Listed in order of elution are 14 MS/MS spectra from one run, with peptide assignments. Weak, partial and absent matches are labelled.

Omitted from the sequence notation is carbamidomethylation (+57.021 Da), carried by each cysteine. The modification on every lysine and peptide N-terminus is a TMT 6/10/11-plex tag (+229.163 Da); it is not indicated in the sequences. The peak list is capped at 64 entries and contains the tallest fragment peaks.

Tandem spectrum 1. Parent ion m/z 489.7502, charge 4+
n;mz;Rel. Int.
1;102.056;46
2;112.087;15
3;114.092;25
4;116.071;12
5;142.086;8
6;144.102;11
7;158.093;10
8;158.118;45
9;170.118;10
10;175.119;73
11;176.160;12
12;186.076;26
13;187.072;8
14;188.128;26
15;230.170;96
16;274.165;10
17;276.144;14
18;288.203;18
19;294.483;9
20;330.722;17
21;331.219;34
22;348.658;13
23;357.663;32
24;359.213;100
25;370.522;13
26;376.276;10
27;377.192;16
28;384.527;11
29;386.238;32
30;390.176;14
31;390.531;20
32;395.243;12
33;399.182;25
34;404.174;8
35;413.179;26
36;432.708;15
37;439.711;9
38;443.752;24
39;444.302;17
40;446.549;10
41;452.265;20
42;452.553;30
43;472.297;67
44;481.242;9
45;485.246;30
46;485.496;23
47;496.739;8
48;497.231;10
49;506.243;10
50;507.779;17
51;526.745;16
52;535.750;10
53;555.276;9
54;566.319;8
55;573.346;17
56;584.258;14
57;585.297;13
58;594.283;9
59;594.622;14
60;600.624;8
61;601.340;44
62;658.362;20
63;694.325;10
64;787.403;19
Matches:
* ELEGEVENEQKR + a calcium ion in place of two protons (+37.947 Da) (site open) (prob. 0.90)
Matched peaks: 175.119 is y1, 330.722 is y3^2+, 395.243 is y4^2+, 452.265 is y5^2+, 585.297 is y7^2+, 390.531 is y7^3+, 452.553 is y9^3+, 359.213 is b1, 472.297 is b2, 601.340 is b3, 658.362 is b4, 787.403 is b5, 158.093 is y1-17, 386.238 is y4-18^2+, 443.752 is y5-17^2+, 331.219 is a1, 444.302 is a2, 573.346 is a3, 485.246 is precursor-18^4+, 485.496 is precursor-17^4+, 187.072 is internal EG, 102.056 is imm. E, 112.087 is imm. R-17, 230.170 is whole tag

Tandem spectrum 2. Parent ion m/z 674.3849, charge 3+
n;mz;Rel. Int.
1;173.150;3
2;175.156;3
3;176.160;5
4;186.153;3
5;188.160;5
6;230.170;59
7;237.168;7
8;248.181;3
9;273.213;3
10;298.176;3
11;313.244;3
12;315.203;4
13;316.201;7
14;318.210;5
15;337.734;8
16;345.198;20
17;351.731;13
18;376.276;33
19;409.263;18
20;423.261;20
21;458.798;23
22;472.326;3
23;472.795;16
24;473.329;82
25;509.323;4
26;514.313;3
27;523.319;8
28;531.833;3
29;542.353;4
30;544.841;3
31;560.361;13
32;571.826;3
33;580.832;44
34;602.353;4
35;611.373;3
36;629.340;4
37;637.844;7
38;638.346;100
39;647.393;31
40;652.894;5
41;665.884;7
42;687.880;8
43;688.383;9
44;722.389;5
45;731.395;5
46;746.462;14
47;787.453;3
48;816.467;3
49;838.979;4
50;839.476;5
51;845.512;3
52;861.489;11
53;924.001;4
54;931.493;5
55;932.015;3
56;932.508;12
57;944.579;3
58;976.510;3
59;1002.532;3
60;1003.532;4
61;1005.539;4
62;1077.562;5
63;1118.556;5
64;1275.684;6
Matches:
* DKE[Methyl]VTDDVSSPK (prob. 0.90)
Matched peaks: 376.276 is y1, 473.329 is y2, 237.168 is y2^2+, 560.361 is y3, 647.393 is y4, 746.462 is y5, 861.489 is y6, 976.510 is y7, 1077.562 is y8, 838.979 is y11^2+, 345.198 is b1, 351.731 is b2^2+, 845.512 is b3, 423.261 is b3^2+, 944.579 is b4, 472.795 is b4^2+, 523.319 is b5^2+, 580.832 is b6^2+, 1275.684 is b7, 638.346 is b7^2+, 687.880 is b8^2+, 731.395 is b9^2+, 542.353 is y3-18, 514.313 is b5-18^2+, 571.826 is b6-18^2+, 629.340 is b7-18^2+, 722.389 is b9-18^2+, 230.170 is whole tag, 688.383 is b8^2+ isotope, 839.476 is y11^2+ isotope

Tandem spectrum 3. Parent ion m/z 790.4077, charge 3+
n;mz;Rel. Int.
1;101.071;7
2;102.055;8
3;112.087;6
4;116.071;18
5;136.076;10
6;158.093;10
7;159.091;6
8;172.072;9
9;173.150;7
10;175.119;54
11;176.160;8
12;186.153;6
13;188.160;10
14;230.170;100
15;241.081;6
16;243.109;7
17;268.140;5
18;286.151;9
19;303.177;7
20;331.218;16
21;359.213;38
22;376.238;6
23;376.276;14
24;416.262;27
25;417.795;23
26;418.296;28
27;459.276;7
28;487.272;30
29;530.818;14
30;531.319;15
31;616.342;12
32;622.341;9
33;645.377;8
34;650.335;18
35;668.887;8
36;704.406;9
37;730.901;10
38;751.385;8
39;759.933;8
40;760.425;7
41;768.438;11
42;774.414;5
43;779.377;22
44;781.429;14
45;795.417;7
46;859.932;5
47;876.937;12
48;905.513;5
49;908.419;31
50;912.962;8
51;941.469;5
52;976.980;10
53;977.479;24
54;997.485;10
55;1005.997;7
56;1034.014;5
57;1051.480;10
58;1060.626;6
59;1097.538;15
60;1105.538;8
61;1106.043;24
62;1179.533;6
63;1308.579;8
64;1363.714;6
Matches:
* EQYEEE[Methyl]ME[Methyl]AKAELQR (prob. 0.85)
* none of these (prob. 0.15)
Matched peaks: 175.119 is y1, 303.177 is y2, 416.262 is y3, 616.342 is y5, 1005.997 is y14^2+, 359.213 is b1, 487.272 is b2, 650.335 is b3, 779.377 is b4, 908.419 is b5, 1051.480 is b6, 912.962 is b11^2+, 977.479 is b12^2+, 1034.014 is b13^2+, 158.093 is y1-17, 286.151 is y2-17, 997.485 is y14-17^2+, 331.218 is a1, 459.276 is a2, 622.341 is a3, 751.385 is a4, 101.071 is imm. Q, 102.055 is imm. E, 112.087 is imm. R-17, 136.076 is imm. Y, 230.170 is whole tag

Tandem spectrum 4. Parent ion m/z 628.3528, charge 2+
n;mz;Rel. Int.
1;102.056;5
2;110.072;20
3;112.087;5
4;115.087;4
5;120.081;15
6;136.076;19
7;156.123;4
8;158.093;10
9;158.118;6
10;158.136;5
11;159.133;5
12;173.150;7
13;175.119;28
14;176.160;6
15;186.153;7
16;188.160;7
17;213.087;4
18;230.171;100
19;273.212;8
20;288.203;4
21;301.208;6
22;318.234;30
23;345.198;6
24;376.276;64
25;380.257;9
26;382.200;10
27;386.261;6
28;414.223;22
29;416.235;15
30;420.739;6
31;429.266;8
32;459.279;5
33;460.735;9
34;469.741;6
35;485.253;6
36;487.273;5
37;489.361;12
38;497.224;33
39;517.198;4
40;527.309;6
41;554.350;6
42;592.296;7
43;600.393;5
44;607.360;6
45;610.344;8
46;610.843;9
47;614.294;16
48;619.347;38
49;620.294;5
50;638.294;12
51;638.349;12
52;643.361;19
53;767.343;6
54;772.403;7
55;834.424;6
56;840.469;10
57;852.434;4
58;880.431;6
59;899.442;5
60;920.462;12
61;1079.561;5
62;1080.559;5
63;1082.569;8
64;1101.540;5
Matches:
* ADAIEIK + a calcium ion in place of two protons (+37.947 Da) (site open) (prob. 0.90)
Matched peaks: 376.276 is y1, 489.361 is y2, 840.469 is y5, 420.739 is y5^2+, 301.208 is b1, 416.235 is b2, 487.273 is b3, 767.343 is b5, 880.431 is b6, 469.741 is y6-17^2+, 273.212 is a1, 459.279 is a3, 852.434 is a6, 619.347 is precursor-18^2+, 230.171 is whole tag

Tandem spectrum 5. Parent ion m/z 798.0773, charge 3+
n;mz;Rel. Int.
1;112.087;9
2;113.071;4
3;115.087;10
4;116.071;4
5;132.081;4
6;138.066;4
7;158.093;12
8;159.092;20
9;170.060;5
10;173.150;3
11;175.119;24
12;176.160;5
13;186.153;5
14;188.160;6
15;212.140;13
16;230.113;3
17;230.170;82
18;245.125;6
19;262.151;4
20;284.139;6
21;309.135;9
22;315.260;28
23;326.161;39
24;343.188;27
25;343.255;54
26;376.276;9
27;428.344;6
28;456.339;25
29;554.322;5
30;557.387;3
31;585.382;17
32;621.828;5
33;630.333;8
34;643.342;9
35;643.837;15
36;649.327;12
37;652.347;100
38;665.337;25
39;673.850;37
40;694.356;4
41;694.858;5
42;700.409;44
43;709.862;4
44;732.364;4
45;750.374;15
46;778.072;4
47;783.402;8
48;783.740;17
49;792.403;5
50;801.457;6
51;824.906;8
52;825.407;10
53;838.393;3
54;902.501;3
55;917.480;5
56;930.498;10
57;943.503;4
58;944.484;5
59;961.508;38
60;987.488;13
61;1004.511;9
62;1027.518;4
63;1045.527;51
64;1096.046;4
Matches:
* LIEDTEDWRPRTGTTQ[Deamidated]SR selected as M+1 (prob. 0.90)
Matched peaks: 175.119 is y1, 262.151 is y2, 1004.511 is y9, 673.850 is y11^2+, 343.255 is b1, 456.339 is b2, 585.382 is b3, 700.409 is b4, 801.457 is b5, 930.498 is b6, 1045.527 is b7, 694.356 is b9^2+, 158.093 is y1-17, 245.125 is y2-17, 987.488 is y9-17, 665.337 is y11-17^2+, 1027.518 is b7-18, 315.260 is a1, 428.344 is a2, 557.387 is a3, 902.501 is a6, 343.188 is internal WR, 112.087 is imm. R-17, 159.092 is imm. W, 230.170 is whole tag, 694.858 is b9^2+ isotope

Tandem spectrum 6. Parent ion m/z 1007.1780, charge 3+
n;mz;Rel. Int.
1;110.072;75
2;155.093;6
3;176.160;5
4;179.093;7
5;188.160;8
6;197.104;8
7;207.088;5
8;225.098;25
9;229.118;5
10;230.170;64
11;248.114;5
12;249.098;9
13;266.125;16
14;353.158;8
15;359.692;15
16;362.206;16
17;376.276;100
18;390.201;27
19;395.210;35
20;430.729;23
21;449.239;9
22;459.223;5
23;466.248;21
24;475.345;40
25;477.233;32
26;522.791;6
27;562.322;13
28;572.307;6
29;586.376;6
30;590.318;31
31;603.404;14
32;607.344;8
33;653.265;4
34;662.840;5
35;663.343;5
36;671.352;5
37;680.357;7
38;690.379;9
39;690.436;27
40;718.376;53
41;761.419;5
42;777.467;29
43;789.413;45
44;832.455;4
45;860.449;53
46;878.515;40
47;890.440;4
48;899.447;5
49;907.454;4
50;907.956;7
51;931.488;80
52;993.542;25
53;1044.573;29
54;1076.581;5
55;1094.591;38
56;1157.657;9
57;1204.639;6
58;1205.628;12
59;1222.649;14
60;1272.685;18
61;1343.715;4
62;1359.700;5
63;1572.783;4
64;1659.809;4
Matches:
* CSLQAAAILDANDSHQTDTSSQVK selected as M+1 (prob. 0.90)
* CSLQAAAILDAN[Deamidated]DSHQTDTSSQVK (prob. 0.10)
Either deamidation, or the instrument picked a heavier isotope.
Matched peaks (top candidate): 376.276 is y1, 475.345 is y2, 603.404 is y3, 690.436 is y4, 777.467 is y5, 878.515 is y6, 993.542 is y7, 1094.591 is y8, 1222.649 is y9, 1359.700 is y10, 680.357 is y10^2+, 390.201 is b1, 477.233 is b2, 590.318 is b3, 718.376 is b4, 789.413 is b5, 860.449 is b6, 931.488 is b7, 1044.573 is b8, 1157.657 is b9, 1272.685 is b10, 1343.715 is b11, 1572.783 is b13, 1659.809 is b14, 586.376 is y3-17, 1076.581 is y8-18, 1204.639 is y9-18, 1205.628 is y9-17, 671.352 is y10-18^2+, 459.223 is b2-18, 572.307 is b3-18, 890.440 is b15-17^2+, 362.206 is a1, 449.239 is a2, 562.322 is a3, 690.379 is a4, 761.419 is a5, 832.455 is a6, 197.104 is internal SH-28, 207.088 is internal SH-18, 225.098 is internal SH, 229.118 is internal LD, 266.125 is internal HQ, 353.158 is internal SHQ, 110.072 is imm. H, 230.170 is whole tag

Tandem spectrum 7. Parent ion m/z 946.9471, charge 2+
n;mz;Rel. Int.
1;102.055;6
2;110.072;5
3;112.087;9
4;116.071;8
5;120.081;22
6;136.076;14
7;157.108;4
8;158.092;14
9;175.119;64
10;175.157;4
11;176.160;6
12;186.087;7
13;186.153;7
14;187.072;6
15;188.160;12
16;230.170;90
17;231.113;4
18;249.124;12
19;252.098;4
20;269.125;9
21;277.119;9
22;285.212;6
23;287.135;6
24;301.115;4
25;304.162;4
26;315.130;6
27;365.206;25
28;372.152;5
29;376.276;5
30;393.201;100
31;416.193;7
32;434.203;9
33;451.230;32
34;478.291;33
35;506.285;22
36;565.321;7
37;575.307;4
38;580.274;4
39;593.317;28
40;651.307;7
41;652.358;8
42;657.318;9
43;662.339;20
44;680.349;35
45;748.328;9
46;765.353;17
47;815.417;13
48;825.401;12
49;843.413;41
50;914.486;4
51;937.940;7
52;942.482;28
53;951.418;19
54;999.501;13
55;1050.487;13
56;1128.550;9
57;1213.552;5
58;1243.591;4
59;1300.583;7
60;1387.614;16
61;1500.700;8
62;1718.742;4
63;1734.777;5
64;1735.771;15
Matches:
* M[Dioxidation]ISSYVGENAEFER (prob. 0.90)
Matched peaks: 175.119 is y1, 304.162 is y2, 451.230 is y3, 580.274 is y4, 651.307 is y5, 765.353 is y6, 951.418 is y8, 1050.487 is y9, 1213.552 is y10, 1300.583 is y11, 1387.614 is y12, 1500.700 is y13, 393.201 is b1, 506.285 is b2, 593.317 is b3, 680.349 is b4, 843.413 is b5, 942.482 is b6, 999.501 is b7, 1128.550 is b8, 157.108 is y1-18, 158.092 is y1-17, 287.135 is y2-17, 434.203 is y3-17, 748.328 is y6-17, 575.307 is b3-18, 662.339 is b4-18, 825.401 is b5-18, 365.206 is a1, 478.291 is a2, 565.321 is a3, 652.358 is a4, 815.417 is a5, 914.486 is a6, 937.940 is precursor-18^2+, 186.087 is internal NA, 187.072 is internal GE, 249.124 is internal EF-28, 277.119 is internal EF, 301.115 is internal GEN, 315.130 is internal ENA, 372.152 is internal GENA, 102.055 is imm. E, 112.087 is imm. R-17, 120.081 is imm. F, 136.076 is imm. Y, 230.170 is whole tag

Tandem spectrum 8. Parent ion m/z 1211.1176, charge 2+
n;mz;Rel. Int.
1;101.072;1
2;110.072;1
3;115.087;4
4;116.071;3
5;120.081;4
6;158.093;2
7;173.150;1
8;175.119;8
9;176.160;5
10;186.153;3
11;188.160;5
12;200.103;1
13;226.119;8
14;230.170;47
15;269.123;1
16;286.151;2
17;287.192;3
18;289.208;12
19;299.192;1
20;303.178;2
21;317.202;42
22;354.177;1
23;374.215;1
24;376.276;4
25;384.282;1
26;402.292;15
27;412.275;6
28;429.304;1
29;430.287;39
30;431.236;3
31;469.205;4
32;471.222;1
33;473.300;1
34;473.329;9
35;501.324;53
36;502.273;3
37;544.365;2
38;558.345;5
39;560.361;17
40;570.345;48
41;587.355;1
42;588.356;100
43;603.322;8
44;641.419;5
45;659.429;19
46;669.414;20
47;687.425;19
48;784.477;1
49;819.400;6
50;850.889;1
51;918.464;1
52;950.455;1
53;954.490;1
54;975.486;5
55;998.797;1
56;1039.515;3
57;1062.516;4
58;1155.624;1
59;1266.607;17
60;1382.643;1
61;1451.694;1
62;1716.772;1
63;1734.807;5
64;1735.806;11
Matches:
* SLASVPQQN[Deamidated]GFSGVSETAGAQR (prob. 0.85)
* none of these (prob. 0.15)
Matched peaks: 175.119 is y1, 303.178 is y2, 374.215 is y3, 431.236 is y4, 502.273 is y5, 603.322 is y6, 819.400 is y8, 918.464 is y9, 975.486 is y10, 1062.516 is y11, 1266.607 is y13, 1734.807 is y17, 317.202 is b1, 430.287 is b2, 501.324 is b3, 588.356 is b4, 687.425 is b5, 784.477 is b6, 1155.624 is b9, 158.093 is y1-17, 286.151 is y2-17, 412.275 is b2-18, 570.345 is b4-18, 669.414 is b5-18, 289.208 is a1, 402.292 is a2, 473.329 is a3, 560.361 is a4, 659.429 is a5, 200.103 is internal AQ, 226.119 is internal PQ, 354.177 is internal PQQ, 469.205 is internal PQQN[Deamidated], 101.072 is imm. Q, 120.081 is imm. F, 230.170 is whole tag

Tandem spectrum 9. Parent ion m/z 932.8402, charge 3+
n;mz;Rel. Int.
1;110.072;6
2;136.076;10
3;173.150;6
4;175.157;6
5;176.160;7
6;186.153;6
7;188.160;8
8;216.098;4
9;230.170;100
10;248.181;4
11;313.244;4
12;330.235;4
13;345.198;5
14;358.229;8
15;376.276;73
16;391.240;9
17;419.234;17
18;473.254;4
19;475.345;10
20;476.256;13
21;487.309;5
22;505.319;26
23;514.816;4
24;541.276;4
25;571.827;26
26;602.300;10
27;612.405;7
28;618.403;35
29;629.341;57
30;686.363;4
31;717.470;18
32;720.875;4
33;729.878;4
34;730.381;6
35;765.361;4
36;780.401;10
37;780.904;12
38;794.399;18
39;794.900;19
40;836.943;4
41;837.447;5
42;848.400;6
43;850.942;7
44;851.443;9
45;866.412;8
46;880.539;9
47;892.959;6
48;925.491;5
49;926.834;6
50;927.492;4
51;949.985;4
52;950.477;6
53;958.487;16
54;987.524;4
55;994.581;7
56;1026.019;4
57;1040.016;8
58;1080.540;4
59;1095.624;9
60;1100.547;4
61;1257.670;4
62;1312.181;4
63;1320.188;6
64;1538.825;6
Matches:
* W[Trp->Kynurenin]GPPKDDGGSEITNYVLEK (prob. 0.85)
* none of these (prob. 0.15)
Matched peaks: 376.276 is y1, 505.319 is y2, 618.403 is y3, 717.470 is y4, 880.539 is y5, 994.581 is y6, 1095.624 is y7, 1538.825 is y12, 514.816 is b5^2+, 730.381 is b10^2+, 794.900 is b11^2+, 851.443 is b12^2+, 487.309 is y2-18, 892.959 is b13-18^2+, 949.985 is b14-18^2+, 950.477 is b14-17^2+, 926.834 is precursor-18^3+, 136.076 is imm. Y, 230.170 is whole tag

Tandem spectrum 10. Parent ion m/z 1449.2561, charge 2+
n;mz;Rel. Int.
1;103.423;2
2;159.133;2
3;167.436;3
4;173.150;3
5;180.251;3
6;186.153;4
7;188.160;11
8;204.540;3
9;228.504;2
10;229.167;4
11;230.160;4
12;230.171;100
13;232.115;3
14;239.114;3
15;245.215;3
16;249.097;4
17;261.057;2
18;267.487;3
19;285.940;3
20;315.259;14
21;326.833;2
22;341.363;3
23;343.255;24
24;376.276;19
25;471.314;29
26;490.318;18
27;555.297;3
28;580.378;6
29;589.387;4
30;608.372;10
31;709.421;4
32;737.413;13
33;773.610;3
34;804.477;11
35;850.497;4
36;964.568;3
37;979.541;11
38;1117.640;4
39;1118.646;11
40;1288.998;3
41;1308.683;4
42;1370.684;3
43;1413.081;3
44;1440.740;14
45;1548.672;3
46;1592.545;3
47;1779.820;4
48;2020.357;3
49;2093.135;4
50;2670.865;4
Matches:
* IQHELEEAEERADIAESQVNK selected as M+1 (prob. 0.50)
* LQHELEEAEERADIAESQVNK selected as M+1 (prob. 0.50)
These differ only by I and L, which have the same mass.
Matched peaks (top candidate): 376.276 is y1, 490.318 is y2, 589.387 is y3, 804.477 is y5, 1117.640 is y8, 343.255 is b1, 471.314 is b2, 608.372 is b3, 737.413 is b4, 850.497 is b5, 979.541 is b6, 315.259 is a1, 580.378 is a3, 709.421 is a4, 230.171 is whole tag, 1118.646 is y8 isotope

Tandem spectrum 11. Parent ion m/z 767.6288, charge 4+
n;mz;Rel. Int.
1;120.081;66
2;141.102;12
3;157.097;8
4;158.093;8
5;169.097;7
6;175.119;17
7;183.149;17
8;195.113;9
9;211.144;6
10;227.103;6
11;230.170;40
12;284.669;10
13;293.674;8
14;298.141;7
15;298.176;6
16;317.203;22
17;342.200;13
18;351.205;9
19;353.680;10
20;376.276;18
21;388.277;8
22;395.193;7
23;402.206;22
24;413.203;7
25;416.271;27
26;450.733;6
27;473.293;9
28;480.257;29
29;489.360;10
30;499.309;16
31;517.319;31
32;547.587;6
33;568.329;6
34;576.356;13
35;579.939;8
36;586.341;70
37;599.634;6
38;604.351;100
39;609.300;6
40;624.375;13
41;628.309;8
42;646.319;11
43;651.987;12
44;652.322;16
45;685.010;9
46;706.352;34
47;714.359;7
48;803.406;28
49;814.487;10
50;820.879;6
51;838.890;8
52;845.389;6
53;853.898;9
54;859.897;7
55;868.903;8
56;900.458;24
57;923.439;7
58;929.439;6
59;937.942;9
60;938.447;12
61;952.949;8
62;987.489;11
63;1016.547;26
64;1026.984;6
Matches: not identified

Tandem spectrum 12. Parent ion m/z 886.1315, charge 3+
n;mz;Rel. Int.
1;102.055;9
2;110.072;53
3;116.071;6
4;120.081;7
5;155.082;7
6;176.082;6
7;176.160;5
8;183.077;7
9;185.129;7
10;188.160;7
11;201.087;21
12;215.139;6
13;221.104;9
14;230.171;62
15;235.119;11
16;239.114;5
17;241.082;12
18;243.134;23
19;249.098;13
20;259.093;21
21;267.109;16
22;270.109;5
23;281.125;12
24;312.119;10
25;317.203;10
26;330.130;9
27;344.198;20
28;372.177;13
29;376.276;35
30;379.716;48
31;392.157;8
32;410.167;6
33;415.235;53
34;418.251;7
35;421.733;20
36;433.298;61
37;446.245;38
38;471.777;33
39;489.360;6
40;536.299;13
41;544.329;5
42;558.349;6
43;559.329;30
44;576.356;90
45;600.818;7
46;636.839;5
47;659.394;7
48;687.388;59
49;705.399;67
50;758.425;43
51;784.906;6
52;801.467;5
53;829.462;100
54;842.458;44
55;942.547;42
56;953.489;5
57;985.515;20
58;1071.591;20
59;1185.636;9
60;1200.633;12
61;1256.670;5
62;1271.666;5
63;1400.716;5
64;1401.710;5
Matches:
* SELQAALEEAEASLE[Methyl]HEE[Methyl]GK (prob. 0.90)
Matched peaks: 376.276 is y1, 433.298 is y2, 576.356 is y3, 705.399 is y4, 842.458 is y5, 421.733 is y5^2+, 985.515 is y6, 1185.636 is y8, 1256.670 is y9, 317.203 is b1, 446.245 is b2, 559.329 is b3, 687.388 is b4, 758.425 is b5, 829.462 is b6, 942.547 is b7, 1071.591 is b8, 1200.633 is b9, 1271.666 is b10, 1400.716 is b11, 558.349 is y3-18, 344.198 is y4-18^2+, 418.251 is a2, 659.394 is a4, 801.467 is a6, 183.077 is internal EA-18, 185.129 is internal AL, 201.087 is internal EA, 215.139 is internal EL-28, 239.114 is internal HE-28, 241.082 is internal EE-18, 243.134 is internal EL, 249.098 is internal HE-18, 259.093 is internal EE, 267.109 is internal HE, 281.125 is internal E[Methyl]H, 312.119 is internal EEA-18, 330.130 is internal EEA, 372.177 is internal LEE, 392.157 is internal E[Methyl]HE-18, 410.167 is internal E[Methyl]HE, 102.055 is imm. E, 110.072 is imm. H, 230.171 is whole tag, 1401.710 is b11 isotope

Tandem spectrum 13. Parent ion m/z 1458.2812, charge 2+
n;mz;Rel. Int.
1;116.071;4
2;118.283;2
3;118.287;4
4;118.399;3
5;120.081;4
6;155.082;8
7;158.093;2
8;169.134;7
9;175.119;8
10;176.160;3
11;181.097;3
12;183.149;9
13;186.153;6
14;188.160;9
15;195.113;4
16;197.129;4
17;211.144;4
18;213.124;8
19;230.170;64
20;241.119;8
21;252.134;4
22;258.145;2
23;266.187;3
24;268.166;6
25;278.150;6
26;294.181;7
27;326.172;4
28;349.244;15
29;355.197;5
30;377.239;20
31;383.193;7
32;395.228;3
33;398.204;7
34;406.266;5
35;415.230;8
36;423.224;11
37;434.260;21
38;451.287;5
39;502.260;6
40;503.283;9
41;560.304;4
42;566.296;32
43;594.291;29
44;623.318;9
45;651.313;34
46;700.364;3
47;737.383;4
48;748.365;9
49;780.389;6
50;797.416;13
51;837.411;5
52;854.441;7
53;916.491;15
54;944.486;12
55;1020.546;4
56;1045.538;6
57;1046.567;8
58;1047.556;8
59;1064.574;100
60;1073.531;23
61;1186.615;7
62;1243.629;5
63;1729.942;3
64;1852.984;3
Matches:
* FGCGPPVEIGPILAVDPLGPPTSPE[Methyl]R (prob. 0.90)
Matched peaks: 175.119 is y1, 415.230 is y3, 502.260 is y4, 700.364 is y6, 797.416 is y7, 854.441 is y8, 1064.574 is y10, 1729.942 is y17, 377.239 is b1, 434.260 is b2, 594.291 is b3, 651.313 is b4, 748.365 is b5, 944.486 is b7, 1073.531 is b8, 1186.615 is b9, 1243.629 is b10, 158.093 is y1-17, 398.204 is y3-17, 780.389 is y7-17, 837.411 is y8-17, 1046.567 is y10-18, 1047.556 is y10-17, 349.244 is a1, 406.266 is a2, 566.296 is a3, 623.318 is a4, 916.491 is a7, 1045.538 is a8, 155.082 is internal GP, 169.134 is internal PV-28, 183.149 is internal PI-28, 195.113 is internal PP, 197.129 is internal PV, 211.144 is internal PI, 213.124 is internal PE[Methyl]-28, 241.119 is internal PE[Methyl], 252.134 is internal GPP, 268.166 is internal IGP, 294.181 is internal PPV, 326.172 is internal PVE, 383.193 is internal AVDP, 423.224 is internal PPVE, 120.081 is imm. F, 230.170 is whole tag

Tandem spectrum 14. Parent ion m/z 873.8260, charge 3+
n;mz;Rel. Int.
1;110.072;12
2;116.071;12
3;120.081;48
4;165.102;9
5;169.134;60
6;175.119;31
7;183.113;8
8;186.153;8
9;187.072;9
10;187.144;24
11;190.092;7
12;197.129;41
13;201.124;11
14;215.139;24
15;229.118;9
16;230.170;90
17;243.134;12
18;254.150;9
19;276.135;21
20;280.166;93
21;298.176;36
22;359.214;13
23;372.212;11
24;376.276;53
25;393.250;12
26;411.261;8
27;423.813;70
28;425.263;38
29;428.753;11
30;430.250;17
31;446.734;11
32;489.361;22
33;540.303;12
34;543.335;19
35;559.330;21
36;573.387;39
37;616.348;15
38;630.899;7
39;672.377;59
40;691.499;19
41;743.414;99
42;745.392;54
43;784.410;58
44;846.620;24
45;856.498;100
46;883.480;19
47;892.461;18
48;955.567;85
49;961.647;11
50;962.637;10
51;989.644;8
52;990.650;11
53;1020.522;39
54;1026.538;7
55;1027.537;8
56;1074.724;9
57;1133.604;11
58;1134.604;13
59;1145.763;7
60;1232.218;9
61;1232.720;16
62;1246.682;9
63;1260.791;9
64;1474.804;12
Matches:
* EALEALVPVTIEVE[Methyl]VPFDLHR (prob. 0.80)
* EALEALVPVTIE[Methyl]VEVPFDLHR (prob. 0.10)
Positional isomers that this scan does not fully resolve.
Matched peaks (top candidate): 175.119 is y1, 425.263 is y3, 784.410 is y6, 883.480 is y7, 1026.538 is y8, 359.214 is b1, 430.250 is b2, 543.335 is b3, 672.377 is b4, 743.414 is b5, 856.498 is b6, 955.567 is b7, 280.166 is internal PVT-18, 298.176 is internal PVT, 411.261 is internal PVTI, 540.303 is internal PVTIE, 110.072 is imm. H, 120.081 is imm. F, 230.170 is whole tag, 1027.537 is y8 isotope

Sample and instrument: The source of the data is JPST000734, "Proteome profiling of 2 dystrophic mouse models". Sample organism: Mus musculus. Conditions of this sample: strain: C57BL/6 background; material: tibialis anterior muscle; health: mixed: healthy and Duchenne muscular dystrophy models; time: 16 weeks of age; multiplexed genotypes: wild type, mdx, mdx52 (3 mice each); fraction: IEF fraction 38. The peptides come from proteins digested with trypsin. The instrument in this experiment was Q Exactive; ions were fragmented by HCD.